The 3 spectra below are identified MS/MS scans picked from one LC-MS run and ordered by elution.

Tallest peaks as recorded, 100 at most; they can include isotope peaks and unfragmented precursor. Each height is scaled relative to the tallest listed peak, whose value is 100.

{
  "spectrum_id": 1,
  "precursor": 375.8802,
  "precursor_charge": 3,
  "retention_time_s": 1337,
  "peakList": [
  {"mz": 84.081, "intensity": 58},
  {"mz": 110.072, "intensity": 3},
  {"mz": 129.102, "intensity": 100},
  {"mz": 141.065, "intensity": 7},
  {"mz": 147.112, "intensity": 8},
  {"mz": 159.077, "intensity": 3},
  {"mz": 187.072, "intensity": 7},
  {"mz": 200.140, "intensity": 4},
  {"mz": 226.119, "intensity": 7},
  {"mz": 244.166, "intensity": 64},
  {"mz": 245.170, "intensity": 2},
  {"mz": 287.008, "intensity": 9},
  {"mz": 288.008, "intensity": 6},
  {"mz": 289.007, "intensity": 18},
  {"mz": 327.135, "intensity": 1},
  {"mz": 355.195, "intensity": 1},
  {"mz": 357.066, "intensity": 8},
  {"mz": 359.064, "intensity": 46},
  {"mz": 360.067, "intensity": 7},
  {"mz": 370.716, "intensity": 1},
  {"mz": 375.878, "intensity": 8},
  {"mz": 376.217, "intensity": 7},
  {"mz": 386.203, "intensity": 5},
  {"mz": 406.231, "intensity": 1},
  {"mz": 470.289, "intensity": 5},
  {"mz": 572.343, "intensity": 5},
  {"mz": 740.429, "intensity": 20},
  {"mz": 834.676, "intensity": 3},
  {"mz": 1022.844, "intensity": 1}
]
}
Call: ADKAPAKAEPK
Probability: 0.99
Ions assigned: 84.081 imm. K-NH3 | 129.102 y1-H2O | 147.112 y1 | 159.077 a2 | 187.072 b2 | 244.166 y2 | 245.170 y2 M+1 | 355.195 y3-H2O | 370.716 y7++ | 375.878 prec+++ | 386.203 b4 | 406.231 y8++ | 470.289 y9++ | 572.343 y5 | 740.429 y7

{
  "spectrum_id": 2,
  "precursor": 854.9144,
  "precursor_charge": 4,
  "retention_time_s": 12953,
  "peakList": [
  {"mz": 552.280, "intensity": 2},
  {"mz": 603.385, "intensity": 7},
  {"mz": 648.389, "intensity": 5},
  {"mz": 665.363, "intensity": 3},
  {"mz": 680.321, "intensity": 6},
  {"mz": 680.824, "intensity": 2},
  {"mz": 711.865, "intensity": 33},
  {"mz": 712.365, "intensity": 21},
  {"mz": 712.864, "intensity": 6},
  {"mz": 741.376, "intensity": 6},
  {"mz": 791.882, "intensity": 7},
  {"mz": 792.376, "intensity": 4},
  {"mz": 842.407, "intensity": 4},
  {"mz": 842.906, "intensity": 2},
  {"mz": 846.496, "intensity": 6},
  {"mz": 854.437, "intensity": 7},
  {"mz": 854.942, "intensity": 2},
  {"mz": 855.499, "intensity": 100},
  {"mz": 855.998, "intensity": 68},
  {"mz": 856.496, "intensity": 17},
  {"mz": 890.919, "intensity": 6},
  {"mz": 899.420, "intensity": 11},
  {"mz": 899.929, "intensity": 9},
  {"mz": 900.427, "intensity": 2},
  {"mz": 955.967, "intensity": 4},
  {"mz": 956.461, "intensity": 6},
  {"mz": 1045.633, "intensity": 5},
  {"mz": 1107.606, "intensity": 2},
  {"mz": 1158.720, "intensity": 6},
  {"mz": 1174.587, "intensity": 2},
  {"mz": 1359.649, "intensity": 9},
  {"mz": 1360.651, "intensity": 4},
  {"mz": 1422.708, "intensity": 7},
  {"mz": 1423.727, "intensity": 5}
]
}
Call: LFQWYHEGLNAFLNTC[Carbamidomethyl]PTGNALQHQFGPR
Probability: 0.90
Ions assigned: 680.321 b11++ | 680.824 b11++ M+1 | 711.865 y13++ | 712.365 y13++ M+1 | 712.864 y13++ M+2 | 741.376 y6 | 791.882 y14++ | 842.407 y15++ | 842.906 y15++ M+1 | 890.919 y16-NH3++ | 899.420 y16++ | 899.929 y16++ M+1 | 900.427 y16++ M+2 | 955.967 y17++ | 956.461 y17++ M+1 | 1174.587 b9 | 1359.649 b11 | 1360.651 b11 M+1 | 1422.708 y13

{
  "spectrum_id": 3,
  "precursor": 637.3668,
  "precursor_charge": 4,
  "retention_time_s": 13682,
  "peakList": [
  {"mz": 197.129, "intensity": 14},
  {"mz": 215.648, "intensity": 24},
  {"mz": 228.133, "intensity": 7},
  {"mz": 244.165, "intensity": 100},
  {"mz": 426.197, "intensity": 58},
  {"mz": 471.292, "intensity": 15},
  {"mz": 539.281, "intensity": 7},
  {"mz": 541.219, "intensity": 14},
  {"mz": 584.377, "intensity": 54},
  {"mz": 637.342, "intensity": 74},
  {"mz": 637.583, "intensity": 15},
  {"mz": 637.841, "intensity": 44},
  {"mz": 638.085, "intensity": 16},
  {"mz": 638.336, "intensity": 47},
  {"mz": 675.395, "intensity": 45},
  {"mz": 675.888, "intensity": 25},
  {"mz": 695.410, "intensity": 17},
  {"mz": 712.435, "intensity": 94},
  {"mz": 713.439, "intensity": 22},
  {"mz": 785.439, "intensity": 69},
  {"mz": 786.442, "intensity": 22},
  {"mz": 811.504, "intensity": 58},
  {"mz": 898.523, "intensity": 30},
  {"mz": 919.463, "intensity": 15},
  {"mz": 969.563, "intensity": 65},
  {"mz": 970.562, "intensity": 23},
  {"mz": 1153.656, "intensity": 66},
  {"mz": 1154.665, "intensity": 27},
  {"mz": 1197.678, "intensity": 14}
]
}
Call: VKTDVLELAIDPVGGDIVQLNLPK
Probability: 0.90
Ions assigned: 197.129 internal-PV | 228.133 internal-VQ | 244.165 y2 | 426.197 internal-PVGGD | 471.292 y4 | 539.281 internal-PVGGDI | 584.377 y5 | 675.395 y13++ | 695.410 y6-NH3 | 712.435 y6 | 713.439 y6 M+1 | 785.439 b7 | 786.442 b7 M+1 | 811.504 y7 | 898.523 b8 | 969.563 b9 | 970.562 b9 M+1 | 1153.656 y11 | 1154.665 y11 M+1 | 1197.678 b11

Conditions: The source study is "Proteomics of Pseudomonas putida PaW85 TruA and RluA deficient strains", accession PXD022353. Sample from Pseudomonas putida KT2440. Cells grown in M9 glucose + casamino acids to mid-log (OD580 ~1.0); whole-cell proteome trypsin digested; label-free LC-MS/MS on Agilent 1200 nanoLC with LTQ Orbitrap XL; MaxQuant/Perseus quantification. Conditions of this sample: strain: PaW85 (KT2440 isogenic); material: whole cells; genotype: truA deletion; medium: M9 glucose + casamino acids; time: mid-log phase. Digestion was done with trypsin. Which instrument? LTQ Orbitrap XL.